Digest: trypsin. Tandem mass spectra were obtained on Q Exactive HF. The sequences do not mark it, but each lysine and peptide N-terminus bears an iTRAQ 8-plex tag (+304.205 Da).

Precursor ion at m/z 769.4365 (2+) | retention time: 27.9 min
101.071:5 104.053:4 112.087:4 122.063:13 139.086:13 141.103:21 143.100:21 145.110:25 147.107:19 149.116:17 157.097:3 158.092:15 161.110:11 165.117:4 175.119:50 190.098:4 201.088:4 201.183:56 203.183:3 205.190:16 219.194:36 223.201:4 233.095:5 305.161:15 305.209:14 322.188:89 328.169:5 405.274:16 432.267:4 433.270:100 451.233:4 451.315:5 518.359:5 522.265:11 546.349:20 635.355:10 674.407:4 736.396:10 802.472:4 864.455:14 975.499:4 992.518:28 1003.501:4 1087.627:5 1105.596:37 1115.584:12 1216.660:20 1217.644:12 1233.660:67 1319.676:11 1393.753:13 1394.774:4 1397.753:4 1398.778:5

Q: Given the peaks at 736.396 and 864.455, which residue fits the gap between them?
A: gap=128.059; residue=glutamine (Q); residue mass=128.059

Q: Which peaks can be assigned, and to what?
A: 175.119 = y1 +R, 322.188 = y2 +F, 451.233 = y3 +E, 522.265 = y4 +A, 635.355 = y5 +L, 736.396 = y6 +T, 864.455 = y7 +Q, 992.518 = y8 +Q, 1105.596 = y9 +I, 433.270 = b1 +Q, 546.349 = b2 +I, 674.407 = b3 +Q, 802.472 = b4 +Q, 1087.627 = b7 +TLA, 158.092 = y1-NH3, 305.161 = y2-NH3, 975.499 = y8-NH3, 405.274 = a1, 518.359 = a2, 201.088 = internal AE, 101.071 = imm Q, 112.087 = imm R-NH3, 305.209 = cleaved tag

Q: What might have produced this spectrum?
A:
1. QIQQTLAEFR	very high

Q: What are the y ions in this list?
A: y1, y2, y3, y4, y5, y6, y7, y8 and y9.

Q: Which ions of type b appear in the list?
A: b1, b2, b3, b4 and b7.